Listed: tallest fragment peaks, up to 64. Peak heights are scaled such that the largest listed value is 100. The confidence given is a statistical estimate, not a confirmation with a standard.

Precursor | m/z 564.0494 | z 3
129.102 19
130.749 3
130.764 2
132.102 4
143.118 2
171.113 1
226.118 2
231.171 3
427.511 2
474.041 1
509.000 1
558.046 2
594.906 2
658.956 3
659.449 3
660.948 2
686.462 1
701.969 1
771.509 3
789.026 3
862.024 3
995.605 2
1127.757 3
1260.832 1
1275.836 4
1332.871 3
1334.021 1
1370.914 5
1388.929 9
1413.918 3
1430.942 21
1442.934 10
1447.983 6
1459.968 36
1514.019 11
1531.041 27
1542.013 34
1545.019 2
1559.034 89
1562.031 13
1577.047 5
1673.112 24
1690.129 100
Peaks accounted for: 132.102 y1, 231.171 y2, 1447.983 y12, 1562.031 y13, 1275.836 b10, 1388.929 b11, 1459.968 b12, 1559.034 b13, 1430.942 y12-17, 1545.019 y13-17, 226.118 b2-17, 1370.914 b11-18, 686.462 b11-17^2, 1442.934 b12-17, 1542.013 b13-17, 771.509 b13-17^2, 1531.041 a13, 558.046 p-18^3, 1690.129 p, 143.118 int(AV-28), 171.113 int(AV)
Proposed sequence: KNKHKRKKVKLAVL - 0.90
Molecular formula: C77H144N26O16
Error: +0.6 ppm
Matched intensity: 79%
Source protein: Ubiquitin-ribosomal protein eS31 fusion protein (RPS27A, P62979)
Species: Homo sapiens
Measured neutral mass: 1689.126 Da
Order taken from the database: K3-K10

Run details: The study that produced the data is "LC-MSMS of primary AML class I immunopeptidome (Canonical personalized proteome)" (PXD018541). Sampled organism(s): Homo sapiens. Note that the peptides were measured with no protease digestion. MS/MS acquired on Q Exactive HF.